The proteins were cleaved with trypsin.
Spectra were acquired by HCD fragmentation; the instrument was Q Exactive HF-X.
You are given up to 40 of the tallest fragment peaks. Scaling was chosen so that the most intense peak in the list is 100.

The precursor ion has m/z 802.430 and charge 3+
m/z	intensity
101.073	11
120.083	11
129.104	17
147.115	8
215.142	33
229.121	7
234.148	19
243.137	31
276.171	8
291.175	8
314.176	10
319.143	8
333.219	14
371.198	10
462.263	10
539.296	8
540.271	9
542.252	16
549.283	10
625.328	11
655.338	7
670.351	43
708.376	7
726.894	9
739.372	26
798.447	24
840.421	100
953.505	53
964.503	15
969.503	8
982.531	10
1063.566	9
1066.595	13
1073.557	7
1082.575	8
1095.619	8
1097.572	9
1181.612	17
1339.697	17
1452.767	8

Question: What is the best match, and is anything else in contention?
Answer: LEQGEKLPSLEDLITNYEVSK
Conf.: firm

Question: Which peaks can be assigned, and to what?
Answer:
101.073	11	imm(Q)
120.083	11	?
129.104	17	y1-H2O+
147.115	8	y1+
215.142	33	a2+
229.121	7	int DL
234.148	19	y2+
243.137	31	b2+
276.171	8	?
291.175	8	?
314.176	10	?
319.143	8	?
333.219	14	y3+
371.198	10	b3+
462.263	10	y4+
539.296	8	?
540.271	9	?
542.252	16	int PSLED
549.283	10	?
625.328	11	y5+
655.338	7	int PSLEDL
670.351	43	b12++
708.376	7	?
726.894	9	b13++
739.372	26	y6+
798.447	24	b7+
840.421	100	y7+
953.505	53	y8+
964.503	15	?
969.503	8	?
982.531	10	b9+
1063.566	9	?
1066.595	13	y9+
1073.557	7	y19-NH3++
1082.575	8	?
1095.619	8	b10+
1097.572	9	?
1181.612	17	y10+
1339.697	17	b12+
1452.767	8	b13+

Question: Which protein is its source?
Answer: GntR family transcriptional regulator (yydK, A0A1D2KKU4, Brochothrix thermosphacta), residues 20 to 40.

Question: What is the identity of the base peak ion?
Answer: For m/z 840.421, the assignment is y7+: the last 7 residues (TNYEVSK), charge 1+.

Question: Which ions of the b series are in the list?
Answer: b2, b3, b7, b9, b10, b12 and b13.